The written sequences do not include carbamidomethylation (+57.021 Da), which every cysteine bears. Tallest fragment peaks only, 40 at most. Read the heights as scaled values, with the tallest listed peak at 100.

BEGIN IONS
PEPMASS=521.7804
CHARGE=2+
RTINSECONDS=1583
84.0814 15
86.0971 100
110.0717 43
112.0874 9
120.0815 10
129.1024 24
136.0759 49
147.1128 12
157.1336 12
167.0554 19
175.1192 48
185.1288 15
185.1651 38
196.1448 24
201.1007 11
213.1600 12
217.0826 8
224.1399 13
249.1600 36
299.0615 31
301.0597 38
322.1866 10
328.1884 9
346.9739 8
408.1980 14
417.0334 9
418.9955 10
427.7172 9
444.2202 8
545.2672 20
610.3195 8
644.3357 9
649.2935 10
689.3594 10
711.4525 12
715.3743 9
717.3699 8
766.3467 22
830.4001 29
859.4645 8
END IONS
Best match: LVDAVTGPDR
Assignment confidence: 99%
Theoretical neutral mass: 1041.5455 Da; Mass error: +0.7 ppm; Explained intensity: 37%; Backbone bonds with an ion: 6 of 9; Source protein: Cell division protein (ftsI, Q0RNP7); Location: 649-658; Organism: Frankia alni; Observed mass: 1041.546 Da; Stretches of unproven order: L1-V2, G7-D9
Matched peaks:
y(1)	175.1192
y(4)	444.2202
y(5)	545.2672
y(6)	644.3357
y(7)	715.3743
y(8)	830.4001
b(2)	213.1600
b(3)	328.1884
a(2)	185.1651
Imm-L/I	86.0971
Imm-R-17	112.0874

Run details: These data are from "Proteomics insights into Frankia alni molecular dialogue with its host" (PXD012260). Species of origin: Frankia alni ACN14a. The sample: strain: ACN14a. Proteins were digested with trypsin. The measurements were made on Q Exactive.